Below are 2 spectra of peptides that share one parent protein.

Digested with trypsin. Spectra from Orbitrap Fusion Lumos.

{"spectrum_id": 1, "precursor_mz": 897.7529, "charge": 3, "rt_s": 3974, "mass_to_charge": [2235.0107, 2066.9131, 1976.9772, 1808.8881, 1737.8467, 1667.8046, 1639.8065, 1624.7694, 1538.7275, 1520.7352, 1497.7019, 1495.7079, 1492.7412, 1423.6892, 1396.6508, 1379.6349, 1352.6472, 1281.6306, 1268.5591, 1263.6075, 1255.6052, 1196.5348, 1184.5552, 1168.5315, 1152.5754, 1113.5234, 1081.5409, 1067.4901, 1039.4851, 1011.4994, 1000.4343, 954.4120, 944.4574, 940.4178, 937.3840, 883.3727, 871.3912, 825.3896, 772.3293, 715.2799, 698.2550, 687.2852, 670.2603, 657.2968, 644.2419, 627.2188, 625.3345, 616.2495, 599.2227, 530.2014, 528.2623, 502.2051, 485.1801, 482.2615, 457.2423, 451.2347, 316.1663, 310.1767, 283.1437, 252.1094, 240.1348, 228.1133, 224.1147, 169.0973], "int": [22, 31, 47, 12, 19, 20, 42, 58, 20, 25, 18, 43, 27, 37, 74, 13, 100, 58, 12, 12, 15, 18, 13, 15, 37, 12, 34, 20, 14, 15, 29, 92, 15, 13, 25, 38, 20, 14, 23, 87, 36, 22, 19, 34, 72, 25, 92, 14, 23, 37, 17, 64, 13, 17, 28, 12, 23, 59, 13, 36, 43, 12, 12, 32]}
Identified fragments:
y2+ +YK: 310.1767
y3+ +F: 457.2423
y5+ +PA: 625.3345
y9+: 1081.5409
y10+ +A: 1152.5754
y11+ +E: 1281.6306
y12+ +D: 1396.6508
y13+ +V: 1495.7079
y14+ +E: 1624.7694
y15+ +I: 1737.8467
y16+ +A: 1808.8881
y18+ +PA: 1976.9772
b4+: 530.2014
b5+ +N: 644.2419
b6+ +A: 715.2799
b8+ +PA: 883.3727
b9+ +A: 954.4120
b10+ +I: 1067.4901
b11+ +E: 1196.5348
b19+: 2066.9131
b21+ +PA: 2235.0107
y11-H2O+: 1263.6075
y12-NH3+: 1379.6349
y23-H2O++: 1255.6052
b5-NH3+: 627.2188
b6-NH3+: 698.2550
b9-NH3+: 937.3840
a4+: 502.2051
a5+: 616.2495
a6+: 687.2852
int(AP): 169.0973
int(NH-CO): 224.1147
int(APA): 240.1348
int(NH): 252.1094
int(PAF): 316.1663
int(PAAIE): 482.2615
Interpretation: YDNHNAPAAIEVDEAANRDPAFYK (confidence 99%)

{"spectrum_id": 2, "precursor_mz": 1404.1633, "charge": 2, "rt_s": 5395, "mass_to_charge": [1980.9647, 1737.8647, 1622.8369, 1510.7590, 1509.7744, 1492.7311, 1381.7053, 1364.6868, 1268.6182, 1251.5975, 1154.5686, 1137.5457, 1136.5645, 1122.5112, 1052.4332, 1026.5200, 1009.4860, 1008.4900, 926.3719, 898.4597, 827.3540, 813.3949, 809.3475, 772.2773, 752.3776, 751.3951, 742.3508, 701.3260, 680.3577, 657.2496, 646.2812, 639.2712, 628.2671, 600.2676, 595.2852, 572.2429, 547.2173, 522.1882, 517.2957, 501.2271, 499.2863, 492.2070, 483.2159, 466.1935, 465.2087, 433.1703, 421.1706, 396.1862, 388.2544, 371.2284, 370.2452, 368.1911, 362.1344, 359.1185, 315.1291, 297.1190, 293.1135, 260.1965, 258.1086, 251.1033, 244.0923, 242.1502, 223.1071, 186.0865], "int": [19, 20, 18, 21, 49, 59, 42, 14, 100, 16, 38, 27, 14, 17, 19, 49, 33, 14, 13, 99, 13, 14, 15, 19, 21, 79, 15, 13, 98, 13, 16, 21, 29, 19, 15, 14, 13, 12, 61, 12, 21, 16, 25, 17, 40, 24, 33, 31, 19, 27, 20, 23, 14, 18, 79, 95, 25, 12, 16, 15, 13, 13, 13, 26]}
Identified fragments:
y2+ +IK: 260.1965
y3+ +Q: 388.2544
y4+ +E: 517.2957
y5+ +Y: 680.3577
y6+ +A: 751.3951
y7+ +F: 898.4597
y8+ +Q: 1026.5200
y9+ +Q: 1154.5686
y10+ +N: 1268.6182
y11+ +L: 1381.7053
y12+ +Q: 1509.7744
y13+ +I: 1622.8369
y14+ +D: 1737.8647
y16+ +NE: 1980.9647
b3+ +EGQ: 315.1291
b5+ +VS: 501.2271
b7+ +YY: 827.3540
y3-H2O+: 370.2452
y3-NH3+: 371.2284
y4-H2O+: 499.2863
y8-NH3+: 1009.4860
y9-H2O+: 1136.5645
y9-NH3+: 1137.5457
y10-NH3+: 1251.5975
y11-NH3+: 1364.6868
y12-NH3+: 1492.7311
b3-H2O+: 297.1190
b4-H2O+: 396.1862
b5-H2O+: 483.2159
b6-H2O+: 646.2812
b7-H2O+: 809.3475
b9-H2O+: 1052.4332
int(GQ): 186.0865
int(SY-CO): 223.1071
int(IQ): 242.1502
int(NE): 244.0923
int(SY): 251.1033
int(EQ): 258.1086
int(YE): 293.1135
int(NED): 359.1185
int(YEQ): 421.1706
int(AYEQ): 492.2070
Interpretation: EGQVSYYNEDIQLNQQFAYEQIK (confidence 99%)

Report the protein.
Hemocyanin/hexamerin middle domain-containing protein (g.21749, A0A1B6FNL6, Cuerna arida).

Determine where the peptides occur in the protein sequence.
EGQVSYYNEDIQLNQQFAYEQIK (232-254), YDNHNAPAAIEVDEAANRDPAFYK (422-445).

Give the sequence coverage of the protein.
47 of 451 residues covered (10%).